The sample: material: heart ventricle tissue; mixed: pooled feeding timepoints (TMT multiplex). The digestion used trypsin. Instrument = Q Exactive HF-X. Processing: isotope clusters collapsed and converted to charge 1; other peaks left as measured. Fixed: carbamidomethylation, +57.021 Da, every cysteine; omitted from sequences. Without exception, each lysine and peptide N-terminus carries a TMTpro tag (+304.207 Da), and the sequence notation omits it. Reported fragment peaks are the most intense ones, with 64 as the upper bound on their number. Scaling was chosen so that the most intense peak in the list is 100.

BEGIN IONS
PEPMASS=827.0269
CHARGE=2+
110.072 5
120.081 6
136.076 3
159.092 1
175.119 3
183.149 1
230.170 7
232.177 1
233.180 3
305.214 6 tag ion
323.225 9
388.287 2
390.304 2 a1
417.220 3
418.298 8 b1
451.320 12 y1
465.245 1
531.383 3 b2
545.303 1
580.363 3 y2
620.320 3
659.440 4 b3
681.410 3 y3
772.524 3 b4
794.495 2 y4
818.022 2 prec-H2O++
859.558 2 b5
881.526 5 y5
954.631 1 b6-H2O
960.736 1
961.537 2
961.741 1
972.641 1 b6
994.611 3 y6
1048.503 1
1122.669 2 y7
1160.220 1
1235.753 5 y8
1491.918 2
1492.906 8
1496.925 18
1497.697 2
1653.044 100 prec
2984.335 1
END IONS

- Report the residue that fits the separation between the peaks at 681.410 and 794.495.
  The observed gap, 113.085, agrees with the residue mass of leucine or isoleucine (L/I), 113.084.

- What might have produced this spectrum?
  ILQLSLTEK
How sure: near certain

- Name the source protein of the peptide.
  Ankyrin repeat domain-containing protein 13D (ANKRD13D, A0A9F3QTE8), residues 628 to 636.

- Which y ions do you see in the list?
  y1, y2, y3, y4, y5, y6, y7 and y8.